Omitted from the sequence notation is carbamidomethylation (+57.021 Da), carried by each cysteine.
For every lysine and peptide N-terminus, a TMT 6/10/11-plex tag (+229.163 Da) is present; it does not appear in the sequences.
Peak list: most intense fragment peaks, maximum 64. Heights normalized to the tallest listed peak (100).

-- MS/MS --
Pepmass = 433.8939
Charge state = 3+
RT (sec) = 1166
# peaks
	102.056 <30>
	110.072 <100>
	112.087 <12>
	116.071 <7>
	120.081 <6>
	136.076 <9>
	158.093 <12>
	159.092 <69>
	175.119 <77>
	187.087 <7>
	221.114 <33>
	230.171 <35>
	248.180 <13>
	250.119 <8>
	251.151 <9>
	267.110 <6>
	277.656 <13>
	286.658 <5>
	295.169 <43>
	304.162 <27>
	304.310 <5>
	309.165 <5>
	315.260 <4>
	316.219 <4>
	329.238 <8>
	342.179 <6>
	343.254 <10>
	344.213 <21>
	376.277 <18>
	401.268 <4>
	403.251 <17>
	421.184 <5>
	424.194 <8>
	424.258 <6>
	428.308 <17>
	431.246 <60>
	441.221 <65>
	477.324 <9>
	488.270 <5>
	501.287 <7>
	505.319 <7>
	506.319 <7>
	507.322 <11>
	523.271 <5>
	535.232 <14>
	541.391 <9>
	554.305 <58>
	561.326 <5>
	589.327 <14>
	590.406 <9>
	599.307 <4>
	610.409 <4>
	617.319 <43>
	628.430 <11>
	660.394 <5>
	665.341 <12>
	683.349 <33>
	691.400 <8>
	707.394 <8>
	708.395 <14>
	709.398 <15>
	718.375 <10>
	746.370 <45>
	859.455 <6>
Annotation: imm E = 102.056 | imm H = 110.072 | imm R-NH3 = 112.087 | y1-NH3 = 158.093 | imm W = 159.092 | y1 = 175.119 | y3²⁺ = 221.114 | tag ion = 230.171 | int LH = 251.151 | int HE = 267.110 | y4²⁺ = 277.656 | y2 = 304.162 | a1 = 316.219 | y5²⁺ = 342.179 | b1 = 344.213 | a2 = 403.251 | y3-NH3 = 424.194 | b2 = 431.246 | y3 = 441.221 | y4 = 554.305 | a3 = 589.327 | b3 = 617.319 | y5-H2O = 665.341 | y5 = 683.349 | a4 = 718.375 | b4 = 746.370 | b5 = 859.455
Suggested sequence: NSWELHER [firm, 99%]
Theoretical neutral mass: 1298.6570 Da
Precursor mass error: +2.2 ppm
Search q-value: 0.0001
Source protein: Golgin B1 (Golgb1, G3V6A8)
Taxon: Rattus norvegicus
Observed mass: 1298.660 Da

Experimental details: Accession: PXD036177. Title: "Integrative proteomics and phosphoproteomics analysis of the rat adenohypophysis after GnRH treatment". In terms of species, the sample is from Rattus norvegicus. The sample: material: adenohypophysis; multiplexed conditions: negative control and GnRH (gonadorelin) treated. Protein digestion was performed with trypsin. How were the spectra acquired? On Q Exactive HF, using HCD.